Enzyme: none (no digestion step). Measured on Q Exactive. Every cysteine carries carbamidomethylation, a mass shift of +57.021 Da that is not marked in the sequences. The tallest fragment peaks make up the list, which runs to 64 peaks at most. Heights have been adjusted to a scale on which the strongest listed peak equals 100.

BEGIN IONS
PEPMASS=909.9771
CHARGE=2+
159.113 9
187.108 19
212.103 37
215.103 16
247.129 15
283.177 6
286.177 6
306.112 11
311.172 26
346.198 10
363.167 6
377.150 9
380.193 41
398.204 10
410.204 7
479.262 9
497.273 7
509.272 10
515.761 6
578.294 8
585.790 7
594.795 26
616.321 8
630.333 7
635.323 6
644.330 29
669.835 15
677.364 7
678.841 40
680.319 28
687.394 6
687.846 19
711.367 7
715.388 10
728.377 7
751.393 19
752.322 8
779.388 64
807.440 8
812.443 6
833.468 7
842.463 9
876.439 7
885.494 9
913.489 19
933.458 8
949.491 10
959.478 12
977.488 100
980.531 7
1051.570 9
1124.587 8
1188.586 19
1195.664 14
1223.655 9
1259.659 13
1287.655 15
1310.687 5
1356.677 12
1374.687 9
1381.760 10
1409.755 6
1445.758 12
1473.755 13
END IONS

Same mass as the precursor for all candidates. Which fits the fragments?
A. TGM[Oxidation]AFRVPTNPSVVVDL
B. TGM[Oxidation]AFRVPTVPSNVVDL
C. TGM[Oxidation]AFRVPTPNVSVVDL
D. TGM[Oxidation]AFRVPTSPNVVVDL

Candidate C: TGM[Oxidation]AFRVPTPNVSVVDL. Compare the matched b and y ions: 14 for A, 12 for B, 16 for C and 12 for D.

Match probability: 0.99
Explained peaks:
| m/z | ion |
|---|---|
| 977.488 | b9 |
| 779.388 | b7 |
| 678.841 | b13-H2O++ |
| 212.103 | PN internal |
| 644.330 | b12++ |
| 680.319 | b6 |
| 594.795 | b11++ |
| 311.172 | PNV internal |
| 187.108 | VS internal |
| 1188.586 | b11 |
| 687.846 | b13++ |
| 751.393 | a7 |
| 913.489 | b9-CH4SO |
| 215.103 | VD internal |
| 247.129 | y2 |
| 1287.655 | b12 |
| 1259.659 | a12 |
| 1473.755 | b14 |
| 1356.677 | b13-H2O |
| 1445.758 | a14 |
| 959.478 | b9-H2O |
| 306.112 | b3 |
| 949.491 | a9 |
| 509.272 | PTPNV internal |
| 398.204 | PNVS internal |
| 346.198 | y3 |
| 715.388 | b7-CH4SO |
| 159.113 | VS-CO internal |
| 1223.655 | b12-CH4SO |
| 842.463 | y8 |
| 377.150 | b4 |
| 1374.687 | b13 |
| 616.321 | b6-CH4SO |
| 1124.587 | b11-CH4SO |
| 876.439 | b8 |
| 728.377 | y7-NH3 |
| 585.790 | b11-H2O++ |
| 497.273 | PNVSV internal |
| 410.204 | PTPN internal |
| 286.177 | VSV internal |
| 635.323 | b12-H2O++ |
| 1409.755 | b14-CH4SO |
| 812.443 | b8-CH4SO |
| 1310.687 | b13-CH4SO |